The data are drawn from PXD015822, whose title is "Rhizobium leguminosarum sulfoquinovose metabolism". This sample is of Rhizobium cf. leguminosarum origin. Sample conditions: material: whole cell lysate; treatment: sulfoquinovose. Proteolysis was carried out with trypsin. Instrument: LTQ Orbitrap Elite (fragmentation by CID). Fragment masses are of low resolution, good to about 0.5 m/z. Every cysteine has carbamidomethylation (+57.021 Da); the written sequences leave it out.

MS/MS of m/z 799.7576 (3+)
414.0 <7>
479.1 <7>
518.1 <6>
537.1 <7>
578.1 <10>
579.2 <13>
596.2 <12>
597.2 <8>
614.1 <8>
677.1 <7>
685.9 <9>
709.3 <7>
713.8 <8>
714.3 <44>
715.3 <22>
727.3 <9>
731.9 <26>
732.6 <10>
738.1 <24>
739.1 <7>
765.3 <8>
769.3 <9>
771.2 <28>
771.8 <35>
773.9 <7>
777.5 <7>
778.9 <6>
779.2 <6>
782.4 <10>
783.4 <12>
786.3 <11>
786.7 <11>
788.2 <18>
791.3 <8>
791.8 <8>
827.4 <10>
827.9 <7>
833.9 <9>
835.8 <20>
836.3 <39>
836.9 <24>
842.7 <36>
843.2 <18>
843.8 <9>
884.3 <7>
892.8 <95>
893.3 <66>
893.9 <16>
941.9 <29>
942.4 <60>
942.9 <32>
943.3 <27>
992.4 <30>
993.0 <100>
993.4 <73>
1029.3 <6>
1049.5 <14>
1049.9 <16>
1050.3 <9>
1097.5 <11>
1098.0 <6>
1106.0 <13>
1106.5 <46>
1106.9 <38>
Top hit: SVNLTVIEN[Deamidated]GREEQLPLTLDR
Reliability: 95%
Other possibilities: SVNLTVIENGREEQ[Deamidated]LPLTLDR 5%
Mods: deamidation on N9; Monoisotopic mass: 2396.2547 Da
Peak assignments (first sequence):
| m/z | ion |
|---|---|
| 993.0 | y17++ |
| 892.8 | y15++ |
| 942.4 | y16++ |
| 1106.5 | y19++ |
| 714.3 | y6 or y12++ |
| 836.3 | y14++ |
| 842.7 | b15++ |
| 771.8 | y13++ |
| 1049.5 | y18++ |
| 786.3 | b14++ |
| 827.4 | y7 |
| 685.9 | y11++ |
| 727.3 | b7 |
| 709.3 | b7-H2O |